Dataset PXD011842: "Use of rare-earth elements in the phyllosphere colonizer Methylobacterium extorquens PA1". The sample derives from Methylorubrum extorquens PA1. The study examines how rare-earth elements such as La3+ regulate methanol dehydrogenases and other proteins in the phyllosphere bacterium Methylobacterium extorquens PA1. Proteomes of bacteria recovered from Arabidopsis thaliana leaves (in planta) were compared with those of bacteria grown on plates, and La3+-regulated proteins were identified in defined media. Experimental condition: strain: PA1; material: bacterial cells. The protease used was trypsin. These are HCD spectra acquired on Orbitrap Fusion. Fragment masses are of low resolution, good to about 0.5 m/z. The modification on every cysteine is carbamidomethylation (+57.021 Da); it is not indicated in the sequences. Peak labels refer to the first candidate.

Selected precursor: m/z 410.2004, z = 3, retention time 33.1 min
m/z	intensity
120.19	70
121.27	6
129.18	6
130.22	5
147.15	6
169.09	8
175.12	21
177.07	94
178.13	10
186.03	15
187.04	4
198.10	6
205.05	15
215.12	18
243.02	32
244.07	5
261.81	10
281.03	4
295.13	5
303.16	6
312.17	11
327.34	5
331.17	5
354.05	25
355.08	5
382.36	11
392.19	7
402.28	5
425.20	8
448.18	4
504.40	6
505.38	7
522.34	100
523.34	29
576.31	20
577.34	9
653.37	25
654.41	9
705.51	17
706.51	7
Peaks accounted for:
imm(F)	120.19
y(1)	175.12
a(2)	177.07
b(2)	205.05
y(2)-NH3	295.13
y(2)	312.17
y(5)^2	327.34
b(7)^2	354.05
y(3)	425.20
y(4)-NH3	505.38
y(4)	522.34
y(4) M+1	523.34
b(6)	576.31
b(6) M+1	577.34
y(5)	653.37
y(5) M+1	654.41
Peptide: GFEGGQMPLHR
ID confidence: 0.99
Lower-ranked matches: nothing close
PTMs: none; Elemental formula: C53H81N17O15S; Explained intensity: 69%; Cleavages seen: 6 of 10; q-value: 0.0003; Protein: Large ribosomal subunit protein uL15 (rplO, A9W4S1); Observed mass: 1227.579 Da